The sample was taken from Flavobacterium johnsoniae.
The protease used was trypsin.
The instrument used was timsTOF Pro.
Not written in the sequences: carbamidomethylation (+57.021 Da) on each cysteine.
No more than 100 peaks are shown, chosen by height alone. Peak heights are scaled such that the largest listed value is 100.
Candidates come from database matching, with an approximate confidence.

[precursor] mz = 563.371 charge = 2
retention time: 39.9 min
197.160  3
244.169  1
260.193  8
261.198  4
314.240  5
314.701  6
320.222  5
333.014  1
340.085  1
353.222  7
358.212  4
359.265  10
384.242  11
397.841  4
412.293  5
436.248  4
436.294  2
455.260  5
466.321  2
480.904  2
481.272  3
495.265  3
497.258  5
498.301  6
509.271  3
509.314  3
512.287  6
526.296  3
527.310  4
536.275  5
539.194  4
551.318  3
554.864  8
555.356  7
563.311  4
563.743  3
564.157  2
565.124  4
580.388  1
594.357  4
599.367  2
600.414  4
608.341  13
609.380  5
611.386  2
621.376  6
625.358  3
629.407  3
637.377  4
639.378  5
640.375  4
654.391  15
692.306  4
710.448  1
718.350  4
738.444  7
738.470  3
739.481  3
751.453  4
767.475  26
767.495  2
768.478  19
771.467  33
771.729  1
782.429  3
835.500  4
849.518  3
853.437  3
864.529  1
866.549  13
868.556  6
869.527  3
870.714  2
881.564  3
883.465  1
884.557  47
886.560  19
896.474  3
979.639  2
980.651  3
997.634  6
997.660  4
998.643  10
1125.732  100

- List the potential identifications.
  KILGNQIVIK - 99%

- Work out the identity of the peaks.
  260.193,y2
359.265,y3
600.414,y5
771.467,y7
884.557,y8
997.634,y9
412.293,b4
654.391,b6
767.475,b7
384.242,b7^2
866.549,b8
979.639,b9
509.314,b5-NH3
637.377,b6-NH3
849.518,b8-NH3
739.481,a7
554.864,precursor-NH3^2
1125.732,precursor
455.260,int NQIV
768.478,b7 isotope

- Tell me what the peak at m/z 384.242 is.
  The annotation at m/z 384.242 is b7^2, which stands for the first 7 residues (KILGNQI), charge 2+.

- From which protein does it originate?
  Hydrolase or acyltransferase (Alpha/beta hydrolase superfamily)-like protein (Fjoh_2741, A5FGA9), residues 270 to 279.